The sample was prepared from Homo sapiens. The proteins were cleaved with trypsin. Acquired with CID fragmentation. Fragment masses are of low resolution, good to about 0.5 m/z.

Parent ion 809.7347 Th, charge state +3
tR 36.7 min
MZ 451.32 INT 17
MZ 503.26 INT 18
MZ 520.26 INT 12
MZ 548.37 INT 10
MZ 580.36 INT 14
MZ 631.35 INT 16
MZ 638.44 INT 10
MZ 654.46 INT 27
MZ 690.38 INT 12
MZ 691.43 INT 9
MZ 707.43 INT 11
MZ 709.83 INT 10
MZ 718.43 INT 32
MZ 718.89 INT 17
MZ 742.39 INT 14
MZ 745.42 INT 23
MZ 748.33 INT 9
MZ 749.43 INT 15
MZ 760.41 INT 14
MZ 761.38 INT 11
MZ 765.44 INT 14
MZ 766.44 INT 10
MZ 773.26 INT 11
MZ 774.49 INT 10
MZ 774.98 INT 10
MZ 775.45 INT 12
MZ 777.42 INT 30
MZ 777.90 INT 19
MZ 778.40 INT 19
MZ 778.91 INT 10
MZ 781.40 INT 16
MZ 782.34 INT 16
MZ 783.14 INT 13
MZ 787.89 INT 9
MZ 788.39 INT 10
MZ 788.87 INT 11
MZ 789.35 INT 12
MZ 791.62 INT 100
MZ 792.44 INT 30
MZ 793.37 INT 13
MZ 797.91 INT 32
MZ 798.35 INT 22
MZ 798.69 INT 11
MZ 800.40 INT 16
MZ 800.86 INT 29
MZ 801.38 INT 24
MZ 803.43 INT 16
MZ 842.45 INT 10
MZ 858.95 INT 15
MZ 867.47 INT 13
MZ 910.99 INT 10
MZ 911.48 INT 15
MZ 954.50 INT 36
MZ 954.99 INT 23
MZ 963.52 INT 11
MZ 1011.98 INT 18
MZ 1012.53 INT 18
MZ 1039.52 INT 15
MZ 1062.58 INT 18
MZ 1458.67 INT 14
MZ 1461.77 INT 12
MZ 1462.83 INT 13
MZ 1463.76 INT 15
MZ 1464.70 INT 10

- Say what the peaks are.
  503.26 y4; 520.26 b5; 631.35 y5; 654.46 y8²⁺; 718.43 y9²⁺; 742.39 y6-H2O or y17³⁺; 760.41 y6; 803.43 y11²⁺; 867.47 y12²⁺; 911.48 y13²⁺; 954.50 y14²⁺; 1011.98 y15²⁺; 1062.58 y16²⁺

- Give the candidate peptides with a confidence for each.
  SDTTDSSQGLQDK(tmtpro)EQNLTR (prob. 0.99)

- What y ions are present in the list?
  y4, y5, y6, y8, y9, y11, y12, y13, y14, y15 and y16.

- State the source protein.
  Zinc finger C3H1 domain-containing protein (ZFC3H1, O60293), residues 331 to 349.

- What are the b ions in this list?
  b5.

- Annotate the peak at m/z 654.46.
  The ion at m/z 654.46 is y8²⁺, corresponding to the last 8 residues (DKEQNLTR), charge 2+.